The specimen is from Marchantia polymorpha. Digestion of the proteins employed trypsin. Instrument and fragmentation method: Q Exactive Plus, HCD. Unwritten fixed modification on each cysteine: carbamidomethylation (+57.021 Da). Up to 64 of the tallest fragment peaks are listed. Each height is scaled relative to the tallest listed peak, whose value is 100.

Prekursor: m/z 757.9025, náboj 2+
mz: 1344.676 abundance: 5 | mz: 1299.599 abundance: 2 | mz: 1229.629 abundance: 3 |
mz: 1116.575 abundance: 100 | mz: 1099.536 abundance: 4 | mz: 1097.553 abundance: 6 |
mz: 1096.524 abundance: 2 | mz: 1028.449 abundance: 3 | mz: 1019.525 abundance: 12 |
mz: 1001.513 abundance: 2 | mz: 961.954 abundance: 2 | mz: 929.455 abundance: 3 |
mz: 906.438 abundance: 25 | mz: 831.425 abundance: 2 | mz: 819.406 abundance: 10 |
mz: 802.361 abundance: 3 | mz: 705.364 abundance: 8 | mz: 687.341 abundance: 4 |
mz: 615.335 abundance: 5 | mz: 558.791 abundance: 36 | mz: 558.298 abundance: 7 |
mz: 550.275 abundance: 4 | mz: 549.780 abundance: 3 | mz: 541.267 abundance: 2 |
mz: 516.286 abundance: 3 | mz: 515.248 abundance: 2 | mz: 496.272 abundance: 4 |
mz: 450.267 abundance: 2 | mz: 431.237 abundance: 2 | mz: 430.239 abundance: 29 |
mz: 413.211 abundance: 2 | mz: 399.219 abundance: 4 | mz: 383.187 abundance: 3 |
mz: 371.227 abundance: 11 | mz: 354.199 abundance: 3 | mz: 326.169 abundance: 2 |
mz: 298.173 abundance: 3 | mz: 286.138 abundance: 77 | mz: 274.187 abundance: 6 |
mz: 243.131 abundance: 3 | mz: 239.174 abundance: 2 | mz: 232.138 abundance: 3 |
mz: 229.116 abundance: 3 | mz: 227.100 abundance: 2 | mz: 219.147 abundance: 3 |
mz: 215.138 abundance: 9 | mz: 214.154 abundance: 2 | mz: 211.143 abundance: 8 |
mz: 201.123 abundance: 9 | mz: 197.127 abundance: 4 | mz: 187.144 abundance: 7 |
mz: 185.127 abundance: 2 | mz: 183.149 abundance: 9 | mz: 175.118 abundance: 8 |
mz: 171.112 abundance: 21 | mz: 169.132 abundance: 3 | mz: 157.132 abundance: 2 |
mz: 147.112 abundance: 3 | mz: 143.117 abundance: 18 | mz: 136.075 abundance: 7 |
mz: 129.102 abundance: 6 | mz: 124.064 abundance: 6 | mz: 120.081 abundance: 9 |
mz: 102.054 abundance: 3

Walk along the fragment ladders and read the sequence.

The precursor ion (m/z 757.9025, charge 2+) has a neutral mass of 1513.790 Da.

y series, read from the C-terminus, starting from water plus a proton (19.018):
y1 175.118: +156.100 = R
y2 232.138: +57.020 = G
y4 430.239: +198.101 = tentatively P + T, order unknown
y5 558.298: +128.059 = Q
y6 705.364: +147.066 = F
y7 819.406: +114.042 = N
y8 906.438: +87.032 = S
y9 1019.525: +113.087 = L/I
y10 1116.575: +97.050 = P
y12 1344.676: +228.101 = tentatively D + L/I, or E + V, or M + P, or N + N, order unknown
From the final y ion to the whole peptide (MH+): 170.12 = tentatively A + V, or G + L/I, order unknown

Start at 1.007 (a proton) and follow the b series from the N-terminus:
b2 171.112: +170.105 = tentatively A + V, or G + L/I, order unknown
b3 286.138: +115.026 = D
b4 399.219: +113.081 = L/I
b5 496.272: +97.053 = P

Result: (170.105 Da)DLPLSNFQ(198.101 Da)GR, incomplete where a mass is shown. Any L could be I.

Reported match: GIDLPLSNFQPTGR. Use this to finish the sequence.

- GI: calculated 170.106, observed 170.105
- PT: calculated 198.100, observed 198.101
Its calculated mass is 1513.789 Da, and the precursor gives 1513.790.

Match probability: 99%
Fragment annotation:
m/z 175.118: y1
m/z 232.138: y2
m/z 430.239: y4
m/z 558.298: y5
m/z 705.364: y6
m/z 819.406: y7
m/z 906.438: y8
m/z 1019.525: y9
m/z 1116.575: y10
m/z 558.791: y10^2+
m/z 615.335: y11^2+
m/z 1344.676: y12
m/z 171.112: b2
m/z 286.138: b3
m/z 399.219: b4
m/z 496.272: b5
m/z 413.211: y4-NH3
m/z 541.267: y5-NH3
m/z 1001.513: y9-H2O
m/z 550.275: y10-NH3^2+
m/z 143.117: a2
m/z 371.227: a4
m/z 183.149: int. LP-CO
m/z 201.123: int. LS
m/z 211.143: int. LP
m/z 229.116: int. ID
m/z 298.173: int. PLS
m/z 326.169: int. DLP
m/z 687.341: int. PLSNFQ
m/z 120.081: F immonium